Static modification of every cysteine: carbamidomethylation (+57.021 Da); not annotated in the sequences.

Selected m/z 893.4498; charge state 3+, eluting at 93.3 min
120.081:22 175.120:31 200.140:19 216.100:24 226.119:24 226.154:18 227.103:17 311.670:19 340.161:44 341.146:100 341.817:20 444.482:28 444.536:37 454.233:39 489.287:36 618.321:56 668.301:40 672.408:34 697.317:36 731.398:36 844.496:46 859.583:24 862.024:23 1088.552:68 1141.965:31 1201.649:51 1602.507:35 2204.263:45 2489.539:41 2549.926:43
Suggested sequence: NEPENIPQNVNDLLDELIEQSVR (0.90)
Elemental formula: C113H184N32O43
Error: +3.0 ppm
Share of listed intensity explained: 60%
Cleavages seen: 9 of 22
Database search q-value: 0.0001
From protein: PAC domain-containing protein (HMPREF9195_00548, A0AA87NNY7)
Precursor neutral mass: 2677.328 Da
Ion assignments: 175.120 [y1]; 216.100 [a2]; 226.119 [int. PQ]; 227.103 [int. EP]; 340.161 [int. PQN]; 341.146 [b3]; 454.233 [int. PENI]; 489.287 [y4]; 618.321 [y5]; 668.301 [int. PQNVND]; 697.317 [b6]; 731.398 [y6]; 844.496 [y7]; 1088.552 [y9]; 1201.649 [y10]

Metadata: Conditions of this sample: material: cell pellet. Proteolytic enzyme: trypsin. Spectra from Q Exactive.